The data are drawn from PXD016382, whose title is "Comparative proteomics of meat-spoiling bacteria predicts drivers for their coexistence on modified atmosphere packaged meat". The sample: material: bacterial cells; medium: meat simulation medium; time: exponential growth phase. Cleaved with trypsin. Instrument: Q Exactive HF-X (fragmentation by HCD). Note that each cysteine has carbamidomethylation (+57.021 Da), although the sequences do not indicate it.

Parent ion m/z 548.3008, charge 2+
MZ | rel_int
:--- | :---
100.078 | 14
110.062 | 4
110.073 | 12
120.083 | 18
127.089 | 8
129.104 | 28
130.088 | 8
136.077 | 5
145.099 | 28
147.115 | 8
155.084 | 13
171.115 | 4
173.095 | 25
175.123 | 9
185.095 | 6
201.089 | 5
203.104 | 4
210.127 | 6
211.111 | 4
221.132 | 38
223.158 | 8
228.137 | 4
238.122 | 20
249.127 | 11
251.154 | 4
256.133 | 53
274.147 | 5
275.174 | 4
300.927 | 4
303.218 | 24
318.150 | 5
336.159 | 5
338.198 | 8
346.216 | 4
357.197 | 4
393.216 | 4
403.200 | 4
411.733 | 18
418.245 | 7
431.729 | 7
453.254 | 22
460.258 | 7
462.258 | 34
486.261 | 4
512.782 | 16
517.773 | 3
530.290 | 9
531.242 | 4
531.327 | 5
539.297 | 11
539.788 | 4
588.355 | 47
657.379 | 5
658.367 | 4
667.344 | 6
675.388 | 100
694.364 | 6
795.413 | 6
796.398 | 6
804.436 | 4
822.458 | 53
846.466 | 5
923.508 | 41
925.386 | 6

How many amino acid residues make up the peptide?
Number of residues: 10.

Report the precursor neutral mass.
Neutral mass = 2 × (m/z − 1.00728) = 1094.587 Da.

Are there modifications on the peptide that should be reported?
The answer is no.

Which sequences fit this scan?
ATTFSGLDRK - 0.99

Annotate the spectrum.
imm. F (120.083), y1-H2O (129.104), y1-NH3 (130.088), a2 (145.099), y1 (147.115), b2-H2O (155.084), int(GL) (171.115), b2 (173.095), int(TT-H2O) (185.095), int(TT) (203.104), int(TF-CO) (221.132), int(TF) (249.127), b3-H2O (256.133), b3 (274.147), y2 (303.218), int(TFS-H2O) (318.150), int(TFS) (336.159), y6++ (338.198), b4-H2O (403.200), y7++ (411.733), y3 (418.245), y8-H2O++ (453.254), y8++ (462.258), y9++ (512.782), prec-H2O++ (539.297), prec-NH3++ (539.788), y5 (588.355), y6-H2O (657.379), y6-NH3 (658.367), y6 (675.388), y7 (822.458), y8 (923.508)

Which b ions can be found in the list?
b2 and b3.

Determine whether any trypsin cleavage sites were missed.
Missed after R9; count 1.